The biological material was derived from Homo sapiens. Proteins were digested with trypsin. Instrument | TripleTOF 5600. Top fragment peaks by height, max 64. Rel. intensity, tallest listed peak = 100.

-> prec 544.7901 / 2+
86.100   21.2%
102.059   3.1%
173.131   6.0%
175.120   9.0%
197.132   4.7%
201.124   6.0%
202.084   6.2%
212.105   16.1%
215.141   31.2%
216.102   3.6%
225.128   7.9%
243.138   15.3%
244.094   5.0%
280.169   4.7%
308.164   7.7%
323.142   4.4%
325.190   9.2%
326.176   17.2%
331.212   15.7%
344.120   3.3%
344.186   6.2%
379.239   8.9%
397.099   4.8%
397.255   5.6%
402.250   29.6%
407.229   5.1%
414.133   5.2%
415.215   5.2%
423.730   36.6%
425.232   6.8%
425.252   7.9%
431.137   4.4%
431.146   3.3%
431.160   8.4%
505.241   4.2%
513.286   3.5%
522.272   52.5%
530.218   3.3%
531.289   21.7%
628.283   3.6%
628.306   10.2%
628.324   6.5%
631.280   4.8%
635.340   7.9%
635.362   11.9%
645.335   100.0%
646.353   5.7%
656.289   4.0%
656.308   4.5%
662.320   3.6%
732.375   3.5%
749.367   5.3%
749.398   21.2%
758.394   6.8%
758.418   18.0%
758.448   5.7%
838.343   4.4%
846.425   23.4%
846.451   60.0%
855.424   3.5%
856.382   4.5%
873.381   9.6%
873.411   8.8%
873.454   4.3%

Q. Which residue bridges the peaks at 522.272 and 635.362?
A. The residue mass of leucine or isoleucine (L/I) is 113.084, which matches the gap of 113.090.

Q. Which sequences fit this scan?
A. IEPNLPSYR - 99%

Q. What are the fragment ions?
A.
175.120  y1
522.272  y4
635.362  y5
749.398  y6
846.451  y7
423.730  y7++
243.138  b2
505.241  y4-NH3
732.375  y6-NH3
415.215  y7-NH3++
225.128  b2-H2O
646.353  b6-H2O
215.141  a2
325.190  PNL internal

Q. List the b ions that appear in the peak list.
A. b2.

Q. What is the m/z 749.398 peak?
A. m/z 749.398 is assigned as y6, that is, the last 6 residues (NLPSYR), charge 1+.